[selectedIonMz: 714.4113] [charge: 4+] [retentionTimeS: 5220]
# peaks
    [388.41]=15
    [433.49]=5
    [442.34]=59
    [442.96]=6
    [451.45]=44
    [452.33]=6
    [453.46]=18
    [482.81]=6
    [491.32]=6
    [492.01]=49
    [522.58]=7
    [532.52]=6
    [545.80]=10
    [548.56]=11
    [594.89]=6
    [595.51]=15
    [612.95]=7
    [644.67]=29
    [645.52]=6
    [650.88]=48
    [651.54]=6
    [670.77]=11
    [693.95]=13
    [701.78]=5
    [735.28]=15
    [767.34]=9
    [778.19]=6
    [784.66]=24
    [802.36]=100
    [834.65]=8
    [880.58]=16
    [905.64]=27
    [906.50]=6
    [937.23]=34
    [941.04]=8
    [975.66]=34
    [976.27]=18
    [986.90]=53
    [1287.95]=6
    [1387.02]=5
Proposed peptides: {"(tmtpro)-AGTGENAPWVVEDELVK(tmtpro)K(tmtpro)": "high, 99%"}
PTMs: a TMTpro tag on the N-terminus, a TMTpro tag on K17 and a TMTpro tag on K18
Mass error: +3.6 ppm
Explained intensity: 68%
Backbone bonds with an ion: 10 of 17
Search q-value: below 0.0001
Protein's organism: Homo sapiens
Observed mass: 2853.616 Da
Peak identities: 442.34 y2++, 986.90 b16++, 492.01 y3++, 650.88 y11+++, 451.45 y1, 937.23 b15++, 975.66 y11++, 644.67 b10++, 905.64 b7, 784.66 y8++, 453.46 b7++, 880.58 b14++, 735.28 y7++, 693.95 b11++, 670.77 y6++, 548.56 y4++, 834.65 b6, 1287.95 b10, 594.89 b9++, 906.50 b7 13C, 452.33 y1 13C, 1387.02 b11

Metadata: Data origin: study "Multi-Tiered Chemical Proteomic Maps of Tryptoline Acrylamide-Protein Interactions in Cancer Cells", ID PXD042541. Material from Homo sapiens was analysed. Proteolysis was carried out with trypsin. Precursors were fragmented using CID. Fragment m/z values are accurate only to about 0.5.